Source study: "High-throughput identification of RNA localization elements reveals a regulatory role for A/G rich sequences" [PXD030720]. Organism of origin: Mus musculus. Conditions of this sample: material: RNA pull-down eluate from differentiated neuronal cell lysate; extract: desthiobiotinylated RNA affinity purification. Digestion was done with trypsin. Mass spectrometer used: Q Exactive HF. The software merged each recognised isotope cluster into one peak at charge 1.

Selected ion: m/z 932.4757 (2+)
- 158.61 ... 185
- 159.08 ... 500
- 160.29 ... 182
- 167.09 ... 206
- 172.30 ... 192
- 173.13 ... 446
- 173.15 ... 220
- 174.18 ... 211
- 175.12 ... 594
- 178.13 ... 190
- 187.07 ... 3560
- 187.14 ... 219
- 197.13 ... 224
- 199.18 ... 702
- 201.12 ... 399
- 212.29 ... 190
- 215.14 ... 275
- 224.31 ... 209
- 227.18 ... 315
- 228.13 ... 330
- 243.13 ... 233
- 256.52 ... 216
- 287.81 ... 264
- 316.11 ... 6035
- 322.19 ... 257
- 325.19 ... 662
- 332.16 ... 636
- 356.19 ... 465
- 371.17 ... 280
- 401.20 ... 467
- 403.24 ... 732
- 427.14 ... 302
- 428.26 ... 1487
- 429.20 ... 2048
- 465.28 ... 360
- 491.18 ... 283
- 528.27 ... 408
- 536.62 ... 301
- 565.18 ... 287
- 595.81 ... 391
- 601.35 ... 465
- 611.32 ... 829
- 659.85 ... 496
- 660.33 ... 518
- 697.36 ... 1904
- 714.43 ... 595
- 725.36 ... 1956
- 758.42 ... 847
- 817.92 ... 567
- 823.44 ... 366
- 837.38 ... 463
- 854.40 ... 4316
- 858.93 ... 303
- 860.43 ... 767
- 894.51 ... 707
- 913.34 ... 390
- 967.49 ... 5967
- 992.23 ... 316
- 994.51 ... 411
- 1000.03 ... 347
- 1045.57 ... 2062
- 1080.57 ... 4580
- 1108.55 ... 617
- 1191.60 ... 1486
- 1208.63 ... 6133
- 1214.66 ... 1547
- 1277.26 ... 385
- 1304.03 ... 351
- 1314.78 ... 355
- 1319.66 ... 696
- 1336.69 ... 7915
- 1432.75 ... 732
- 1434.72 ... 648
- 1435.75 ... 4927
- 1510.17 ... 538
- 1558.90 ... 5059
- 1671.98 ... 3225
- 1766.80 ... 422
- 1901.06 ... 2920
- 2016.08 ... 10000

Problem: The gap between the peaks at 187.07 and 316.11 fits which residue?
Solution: For a gap of 129.04, the match is glutamate (E), with residue mass 129.04.

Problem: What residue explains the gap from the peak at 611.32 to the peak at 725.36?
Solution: The observed gap, 114.04, agrees with the residue mass of asparagine (N), 114.04.

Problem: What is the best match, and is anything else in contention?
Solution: GEEIVQQLIENSTTFR [99%]

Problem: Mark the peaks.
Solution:
159.08: a2
175.12: y1
187.07: b2
199.18: int(LI-CO)
215.14: int(EI-CO)
227.18: int(LI)
228.13: int(VQ)
243.13: int(EI)
316.11: b3
322.19: y2
356.19: int(VQQ)
401.20: a4
429.20: b4
528.27: b5
595.81: y10-H2O++
611.32: y5
659.85: y11-H2O++
660.33: y11-NH3++
725.36: y6
837.38: y7-NH3
854.40: y7
967.49: y8
1080.57: y9
1191.60: y10-NH3
1208.63: y10
1319.66: y11-NH3
1336.69: y11
1435.75: y12

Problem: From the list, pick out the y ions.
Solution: y1, y2, y5, y6, y7, y8, y9, y10, y11 and y12.

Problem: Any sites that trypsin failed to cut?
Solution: None were missed.